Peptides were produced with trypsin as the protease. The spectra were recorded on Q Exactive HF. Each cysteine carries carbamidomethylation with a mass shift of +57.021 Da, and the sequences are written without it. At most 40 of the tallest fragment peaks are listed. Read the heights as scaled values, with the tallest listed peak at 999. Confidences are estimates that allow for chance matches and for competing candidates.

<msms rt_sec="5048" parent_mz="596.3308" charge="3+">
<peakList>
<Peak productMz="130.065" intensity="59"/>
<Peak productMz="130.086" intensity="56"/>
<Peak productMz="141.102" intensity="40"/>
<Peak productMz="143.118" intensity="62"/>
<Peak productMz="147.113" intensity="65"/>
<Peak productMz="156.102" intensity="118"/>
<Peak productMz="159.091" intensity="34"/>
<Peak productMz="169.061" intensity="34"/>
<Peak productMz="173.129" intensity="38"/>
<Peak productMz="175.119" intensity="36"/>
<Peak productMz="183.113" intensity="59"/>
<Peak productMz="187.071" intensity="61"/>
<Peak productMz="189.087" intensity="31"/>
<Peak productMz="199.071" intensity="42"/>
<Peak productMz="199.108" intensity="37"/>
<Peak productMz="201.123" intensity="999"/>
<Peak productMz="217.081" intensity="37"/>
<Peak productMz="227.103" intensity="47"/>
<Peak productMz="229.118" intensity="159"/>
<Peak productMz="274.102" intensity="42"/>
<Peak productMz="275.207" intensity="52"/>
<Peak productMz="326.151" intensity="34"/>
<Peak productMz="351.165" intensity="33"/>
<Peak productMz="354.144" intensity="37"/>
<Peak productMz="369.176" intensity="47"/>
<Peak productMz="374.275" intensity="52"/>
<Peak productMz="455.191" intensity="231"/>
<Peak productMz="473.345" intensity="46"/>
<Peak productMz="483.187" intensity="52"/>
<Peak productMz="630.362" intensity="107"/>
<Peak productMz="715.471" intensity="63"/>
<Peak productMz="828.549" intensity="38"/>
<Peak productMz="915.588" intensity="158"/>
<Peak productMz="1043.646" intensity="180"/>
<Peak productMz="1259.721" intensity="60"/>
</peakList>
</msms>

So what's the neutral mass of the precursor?
1785.971 Da = 3 × (m/z − 1.00728).

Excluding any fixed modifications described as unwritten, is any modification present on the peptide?
No reportable modification.

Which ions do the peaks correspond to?
147.113: y1 +K
275.207: y2 +K
374.275: y3 +V
473.345: y4 +V
715.471: y6 +IE
828.549: y7 +I
915.588: y8 +S
1043.646: y10 +GA
1259.721: y12 +SE
630.362: y12 2+
229.118: b2 +DI
130.086: y1-NH3
201.123: a2
169.061: EG-H2O internal
187.071: EG internal
189.087: SE-CO internal
199.071: SE-H2O internal
217.081: SE internal
274.102: SEG internal

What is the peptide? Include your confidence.
DIEGLSEGASIIEVVKK
ID confidence: near certain

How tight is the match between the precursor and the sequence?
The m/z should be 596.3314 in theory, so the error is -1.0 ppm.

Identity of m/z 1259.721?
It is y12 at m/z 1259.721: the last 12 residues (SEGASIIEVVKK), charge 1+.

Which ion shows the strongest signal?
The peak at m/z 201.123 is assigned to a2, which represents the first 2 residues (DI), charge 1+, minus CO.

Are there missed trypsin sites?
1 found, after K16.